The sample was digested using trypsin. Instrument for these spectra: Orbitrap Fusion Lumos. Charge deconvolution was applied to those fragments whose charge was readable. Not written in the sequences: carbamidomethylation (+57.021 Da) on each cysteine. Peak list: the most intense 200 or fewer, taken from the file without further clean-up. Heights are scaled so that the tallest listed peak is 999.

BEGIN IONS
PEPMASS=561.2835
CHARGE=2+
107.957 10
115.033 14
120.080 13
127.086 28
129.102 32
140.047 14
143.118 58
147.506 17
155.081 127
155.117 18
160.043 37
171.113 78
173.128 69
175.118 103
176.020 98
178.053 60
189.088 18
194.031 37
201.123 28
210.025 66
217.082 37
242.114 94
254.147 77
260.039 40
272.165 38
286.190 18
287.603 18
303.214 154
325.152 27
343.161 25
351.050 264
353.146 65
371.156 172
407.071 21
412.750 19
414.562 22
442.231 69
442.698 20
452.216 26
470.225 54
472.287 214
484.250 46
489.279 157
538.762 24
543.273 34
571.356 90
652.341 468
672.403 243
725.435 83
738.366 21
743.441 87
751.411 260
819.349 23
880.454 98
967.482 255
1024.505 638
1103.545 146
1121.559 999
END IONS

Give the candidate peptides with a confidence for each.
#1 PGSEVYGEKR (confidence 99%)

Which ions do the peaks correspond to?
mz,ion
127.09,a2
155.08,b2
175.12,y1
189.09,int(SE-28)
217.08,int(SE)
242.11,b3
286.19,y2-17
303.21,y2
343.16,a4
353.15,b4-18
371.16,b4
442.23,a5
452.22,b5-18
470.23,b5
484.25,y8(2+)
489.28,y4
652.34,y5
751.41,y6
819.35,b8
880.45,y7
967.48,y8
1024.51,y9
1121.56,p

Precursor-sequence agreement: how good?
Theoretical m/z = 561.2829, thus error = +1.0 ppm.

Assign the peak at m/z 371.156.
m/z: 371.156 | Ion: b4 | Description: the first 4 residues (PGSE), charge 1+

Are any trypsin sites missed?
The enzyme failed to cut after K9, giving a count of 1.

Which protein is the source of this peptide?
rRNA 2'-O-methyltransferase fibrillarin (Fib, Q9W1V3), residues 138 to 147.